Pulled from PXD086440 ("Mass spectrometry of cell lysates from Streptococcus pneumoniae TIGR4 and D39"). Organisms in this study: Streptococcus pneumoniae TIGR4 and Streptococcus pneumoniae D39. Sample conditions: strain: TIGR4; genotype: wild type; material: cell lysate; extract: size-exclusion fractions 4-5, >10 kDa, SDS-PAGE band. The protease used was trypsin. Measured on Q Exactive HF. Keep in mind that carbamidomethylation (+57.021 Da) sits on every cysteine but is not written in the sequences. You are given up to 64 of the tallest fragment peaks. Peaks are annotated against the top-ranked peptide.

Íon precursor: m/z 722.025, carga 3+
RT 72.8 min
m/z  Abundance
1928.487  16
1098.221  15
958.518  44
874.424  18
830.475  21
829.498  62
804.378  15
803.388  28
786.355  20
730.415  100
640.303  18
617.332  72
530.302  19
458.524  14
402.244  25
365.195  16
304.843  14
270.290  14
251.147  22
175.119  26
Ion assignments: 175.119: y(1), 402.244: y(3), 530.302: y(4), 617.332: y(5), 730.415: y(6), 829.498: y(7), 958.518: y(8), 251.147: b(2), 365.195: b(3), 803.388: b(6), 874.424: b(7), 786.355: b(6)-NH3
Assignment: LHNQFYAM(ox)GQEVLSQINR 99%
PTMs: oxidation on M8
Elemental formula: C94H146N28O29S
Monoisotopic mass: 2163.0531 Da
Cleavages seen: 11 of 17
Precursor neutral mass: 2163.053 Da
Residues whose order the peaks leave open: L1-H2, Q4-Y6, M8-Q10, I16-N17